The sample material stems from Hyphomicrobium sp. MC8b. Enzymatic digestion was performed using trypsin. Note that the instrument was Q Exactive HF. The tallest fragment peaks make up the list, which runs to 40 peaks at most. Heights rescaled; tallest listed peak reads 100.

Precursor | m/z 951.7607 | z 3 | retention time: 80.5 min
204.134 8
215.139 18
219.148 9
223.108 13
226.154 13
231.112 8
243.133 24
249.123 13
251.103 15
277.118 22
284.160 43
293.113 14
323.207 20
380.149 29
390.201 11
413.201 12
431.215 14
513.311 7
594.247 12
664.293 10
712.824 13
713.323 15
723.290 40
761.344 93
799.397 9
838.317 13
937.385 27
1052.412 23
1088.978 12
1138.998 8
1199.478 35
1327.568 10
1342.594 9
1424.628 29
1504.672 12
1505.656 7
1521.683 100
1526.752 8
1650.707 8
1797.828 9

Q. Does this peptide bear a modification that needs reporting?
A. Yes, as follows: carbamidomethylation on C20.

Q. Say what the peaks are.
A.
ion	m/z
y4	594.247
y5 +E	723.290
y6 +D	838.317
y7 +V	937.385
y8 +D	1052.412
y9 +F	1199.478
y10 +K	1327.568
y10(2+)	664.293
y11 +P	1424.628
y11(2+)	712.824
y12 +P	1521.683
y12(2+)	761.344
y13 +E	1650.707
y17(2+)	1088.978
b4	431.215
b3-18	284.160
b4-18	413.201
TL internal	215.139
SY-28 internal	223.108
PK internal	226.154
LE internal	243.133
EF-28 internal	249.123
SY internal	251.103
EF internal	277.118
YE internal	293.113
PPK internal	323.207
LEF internal	390.201
y11(2+) M+1	713.323

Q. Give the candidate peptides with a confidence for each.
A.
1. STLEFVSYEFEPPKFDVDEC(+57.02)MQR - 0.99

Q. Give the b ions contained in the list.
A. b4.

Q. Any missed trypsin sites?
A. The chain stayed uncut after K14, which makes 1.

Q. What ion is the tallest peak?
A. You are looking at y12 at m/z 1521.683, which corresponds to the last 12 residues (PPKFDVDECMQR), charge 1+.